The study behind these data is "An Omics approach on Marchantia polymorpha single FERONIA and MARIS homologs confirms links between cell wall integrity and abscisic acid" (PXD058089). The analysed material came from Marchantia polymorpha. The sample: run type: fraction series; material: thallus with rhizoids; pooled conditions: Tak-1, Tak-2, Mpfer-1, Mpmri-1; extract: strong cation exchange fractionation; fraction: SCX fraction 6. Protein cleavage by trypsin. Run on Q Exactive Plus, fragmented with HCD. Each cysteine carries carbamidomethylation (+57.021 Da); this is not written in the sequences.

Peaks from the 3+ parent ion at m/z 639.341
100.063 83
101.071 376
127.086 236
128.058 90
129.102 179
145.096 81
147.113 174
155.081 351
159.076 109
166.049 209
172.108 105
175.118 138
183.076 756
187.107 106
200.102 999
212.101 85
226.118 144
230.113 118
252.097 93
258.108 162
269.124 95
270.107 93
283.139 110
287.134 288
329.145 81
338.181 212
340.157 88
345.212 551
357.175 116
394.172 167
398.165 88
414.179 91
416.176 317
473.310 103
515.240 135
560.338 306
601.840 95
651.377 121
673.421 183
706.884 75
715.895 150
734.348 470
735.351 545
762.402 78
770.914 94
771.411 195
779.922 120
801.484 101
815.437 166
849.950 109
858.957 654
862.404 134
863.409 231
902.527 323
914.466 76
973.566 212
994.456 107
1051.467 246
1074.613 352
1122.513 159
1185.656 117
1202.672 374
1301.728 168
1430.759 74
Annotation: 147.113 (y1 +K), 345.212 (y3 +PT), 473.310 (y4 +K), 560.338 (y5 +S), 673.421 (y6 +I), 801.484 (y7 +Q), 902.527 (y8 +T), 973.566 (y9 +A), 1074.613 (y10 +T), 1202.672 (y11 +Q), 601.840 (y11 2+), 1301.728 (y12 +V), 651.377 (y12 2+), 715.895 (y13 2+ +E), 779.922 (y14 2+ +Q), 815.437 (y15 2+ +A), 858.957 (y16 2+ +S), 200.102 (b2 +AQ), 287.134 (b3 +S), 129.102 (y1-H2O), 706.884 (y13-H2O 2+), 770.914 (y14-H2O 2+), 771.411 (y14-NH3 2+), 849.950 (y16-H2O 2+), 914.466 (y17-NH3 2+), 183.076 (b2-NH3), 269.124 (b3-H2O), 270.107 (b3-NH3), 340.157 (b4-H2O), 172.108 (a2), 159.076 (internal SA), 212.101 (internal QT-H2O), 230.113 (internal QT), 258.108 (internal QE), 329.145 (internal AQE), 357.175 (internal QEV), 416.176 (internal SAQE), 101.071 (Q immonium)
Peptide call: AQSAQEVQTATQISKPTK (confident)
PTMs: none
Theoretical neutral mass: 1915.0011 Da
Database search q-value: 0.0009
Protein: DUF1731 domain-containing protein (AXG93_786s1230, A0A176WIY7)
Position in protein: 85-102
Measured neutral mass: 1915.001 Da
Residues the ladder does not order: A1-Q2, P16-T17